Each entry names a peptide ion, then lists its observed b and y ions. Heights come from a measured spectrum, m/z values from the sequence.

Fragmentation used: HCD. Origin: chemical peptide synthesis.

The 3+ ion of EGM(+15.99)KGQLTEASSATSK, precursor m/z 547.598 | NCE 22
  147.113(22) [y1]
  187.071(11) [b2]
  234.145(44) [y2]
  290.650(55) [y6^2+]
  324.145(22) [b6^2+]
  326.169(77) [y7^2+]
  335.193(66) [y3]
  380.687(121) [b7^2+]
  390.690(99) [y8^2+]
  406.230(99) [y4]
  431.210(253) [b8^2+]
  441.214(275) [y9^2+]
  493.262(275) [y5]
  495.732(242) [b9^2+]
  497.756(77) [y10^2+]
  531.250(198) [b10^2+]
  574.766(66) [b11^2+]
  580.294(758) [y6]
  647.282(99) [b6]
  651.331(989) [y7]
  654.344(55) [y13^2+]
  727.861(55) [y14^2+]
  756.372(22) [y15^2+]
  760.366(110) [b7]
  780.373(1000) [y8]
  861.413(55) [b8]
  881.421(396) [y9]
  994.505(44) [y10]

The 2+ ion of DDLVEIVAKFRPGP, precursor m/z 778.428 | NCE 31
  116.071(20) [y1]
  173.092(20) [y2]
  231.061(150) [b2]
  270.145(180) [y3]
  344.145(1000) [b3]
  386.727(30) [y7^2+]
  426.246(140) [y4]
  436.261(50) [y8^2+]
  443.214(450) [b4]
  492.803(150) [y9^2+]
  557.324(240) [y10^2+]
  572.256(570) [b5]
  573.314(320) [y5]
  606.859(200) [y11^2+]
  643.859(50) [b11^2+]
  663.401(180) [y12^2+]
  685.340(220) [b6]
  692.385(20) [b12^2+]
  701.409(390) [y6]
  720.914(70) [y13^2+]
  772.446(870) [y7]
  784.409(80) [b7]
  855.446(30) [b8]
  871.515(950) [y8]
  984.599(490) [y9]
  1113.641(910) [y10]
  1130.609(20) [b10]
  1212.710(160) [y11]
  1286.710(110) [b11]

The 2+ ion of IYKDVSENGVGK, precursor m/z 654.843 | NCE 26
  147.113(80) [y1]
  204.134(299) [y2]
  277.155(241) [b2]
  360.224(161) [y4]
  405.250(34) [b3]
  474.267(103) [y5]
  516.770(1000) [y10^2+]
  520.277(253) [b4]
  598.301(632) [y11^2+]
  603.310(46) [y6]
  619.345(218) [b5]
  690.342(425) [y7]
  789.410(241) [y8]
  904.437(896) [y9]
  1032.532(448) [y10]
  1105.552(80) [b10]
  1195.595(34) [y11]

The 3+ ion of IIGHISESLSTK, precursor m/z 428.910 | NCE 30
  147.113(360) [y1]
  227.175(80) [b2]
  248.160(200) [y2]
  335.193(410) [y3]
  419.227(20) [b8^2+]
  421.256(190) [b4]
  448.277(80) [y4]
  501.267(700) [y9^2+]
  529.777(690) [y10^2+]
  535.309(220) [y5]
  569.809(20) [b11^2+]
  586.320(570) [y11^2+]
  664.351(150) [y6]
  751.383(1000) [y7]
  837.446(60) [b8]
  864.467(730) [y8]
  1058.548(30) [y10]